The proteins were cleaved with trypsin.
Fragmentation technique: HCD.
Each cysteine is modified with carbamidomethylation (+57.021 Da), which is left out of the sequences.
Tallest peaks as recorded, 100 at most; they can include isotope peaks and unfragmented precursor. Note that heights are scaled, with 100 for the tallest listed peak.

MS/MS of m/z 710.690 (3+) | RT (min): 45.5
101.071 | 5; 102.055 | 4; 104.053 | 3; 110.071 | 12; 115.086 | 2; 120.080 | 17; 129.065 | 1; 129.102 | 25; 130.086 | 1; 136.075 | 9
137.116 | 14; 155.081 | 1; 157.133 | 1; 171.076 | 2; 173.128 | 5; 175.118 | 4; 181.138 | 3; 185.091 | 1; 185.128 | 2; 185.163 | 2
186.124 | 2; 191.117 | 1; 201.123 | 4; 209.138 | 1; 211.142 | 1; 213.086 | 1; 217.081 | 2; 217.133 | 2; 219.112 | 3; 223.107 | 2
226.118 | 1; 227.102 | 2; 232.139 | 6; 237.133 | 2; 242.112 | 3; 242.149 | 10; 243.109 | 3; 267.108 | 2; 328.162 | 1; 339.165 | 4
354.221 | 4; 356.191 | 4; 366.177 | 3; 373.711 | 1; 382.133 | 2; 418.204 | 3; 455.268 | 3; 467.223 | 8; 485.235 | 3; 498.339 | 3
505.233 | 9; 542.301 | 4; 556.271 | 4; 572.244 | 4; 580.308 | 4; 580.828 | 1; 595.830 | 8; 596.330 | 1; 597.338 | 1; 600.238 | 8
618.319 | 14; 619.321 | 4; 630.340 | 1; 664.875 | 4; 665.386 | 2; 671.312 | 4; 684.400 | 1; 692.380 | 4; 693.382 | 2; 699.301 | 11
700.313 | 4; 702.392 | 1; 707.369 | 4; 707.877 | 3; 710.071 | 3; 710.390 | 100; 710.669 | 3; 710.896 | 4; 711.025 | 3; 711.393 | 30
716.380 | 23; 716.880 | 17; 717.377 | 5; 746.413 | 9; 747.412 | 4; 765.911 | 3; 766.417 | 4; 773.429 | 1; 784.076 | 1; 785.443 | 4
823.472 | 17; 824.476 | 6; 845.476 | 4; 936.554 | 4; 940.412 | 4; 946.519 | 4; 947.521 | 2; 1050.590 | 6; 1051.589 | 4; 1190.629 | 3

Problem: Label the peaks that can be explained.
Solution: 716.380 (y14++); 120.080 (immonium F); 716.880 (y14++ M+1); 618.319 (y6); 110.071 (immonium H); 699.301 (b6); 505.233 (y5); 746.413 (y7); 600.238 (b5); 595.830 (y11++); 232.139 (y2); 717.377 (y14++ M+2); 946.519 (y9); 766.417 (y15++ M+1); 671.312 (a6); 339.165 (internal-PGSP); 845.476 (y8); 747.412 (y7 M+1); 619.321 (y6 M+1); 175.118 (y1); 102.055 (immonium E); 572.244 (a5); 707.369 (y14-H2O++); 940.412 (b9); 765.911 (y15++); 1190.629 (y11); 418.204 (y4); 366.177 (internal-EHV); 707.877 (y14-H2O++ M+1); 219.112 (b2); 242.112 (internal-PGS); 382.133 (internal-DEH); 947.521 (y9 M+1); 630.340 (y12-H2O++); 373.711 (y7++); 596.330 (y11++ M+1); 191.117 (a2)

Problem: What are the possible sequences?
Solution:
  FADEHVPGSPFTVKISGEGR - confident

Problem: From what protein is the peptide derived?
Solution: Filamin-B (FLNB, O75369), residues 2075 to 2094.